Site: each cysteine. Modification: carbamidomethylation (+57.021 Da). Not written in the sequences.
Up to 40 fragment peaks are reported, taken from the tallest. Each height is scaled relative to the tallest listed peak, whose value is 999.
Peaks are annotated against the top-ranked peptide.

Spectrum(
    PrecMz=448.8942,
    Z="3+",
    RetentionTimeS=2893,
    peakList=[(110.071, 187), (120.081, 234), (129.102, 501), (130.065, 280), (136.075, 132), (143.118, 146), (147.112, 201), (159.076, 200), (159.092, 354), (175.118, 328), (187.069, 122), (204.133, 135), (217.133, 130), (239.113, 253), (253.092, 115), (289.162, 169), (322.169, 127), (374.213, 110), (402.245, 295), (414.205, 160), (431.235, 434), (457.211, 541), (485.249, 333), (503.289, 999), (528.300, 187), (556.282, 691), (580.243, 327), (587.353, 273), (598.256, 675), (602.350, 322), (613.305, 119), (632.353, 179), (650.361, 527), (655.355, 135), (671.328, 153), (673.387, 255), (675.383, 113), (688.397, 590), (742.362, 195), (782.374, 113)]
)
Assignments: 110.071 -> imm(H), 120.081 -> imm(F), 175.118 -> y1, 239.113 -> b2, 289.162 -> y2, 374.213 -> y6^2, 402.245 -> y3, 503.289 -> y4, 580.243 -> b7-H2O, 598.256 -> b7, 613.305 -> y12-H2O^2, 632.353 -> y5-H2O, 650.361 -> y5
Proposed peptide: THSAGSGPFTLNR
Probability: 99%
Alternatives: none in contention
PTMs: none
Molecular formula: C57H89N19O19
Calculated mass: 1343.6582 Da
Error: +1.9 ppm
Cleavages seen: 7 of 12
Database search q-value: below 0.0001
Apparently also in the isolation window: RGDQVVTGGGLVGK, 3+, precursor 448.25. Ions: 147.112 -> y1, 204.133 -> y2, 457.211 -> b4, 556.282 -> b5, 587.353 -> y7, 655.355 -> b6, 688.397 -> y8

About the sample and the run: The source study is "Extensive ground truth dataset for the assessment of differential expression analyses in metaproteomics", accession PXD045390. Enzyme: trypsin. Mass spectrometer Orbitrap Exploris 480, fragmentation HCD.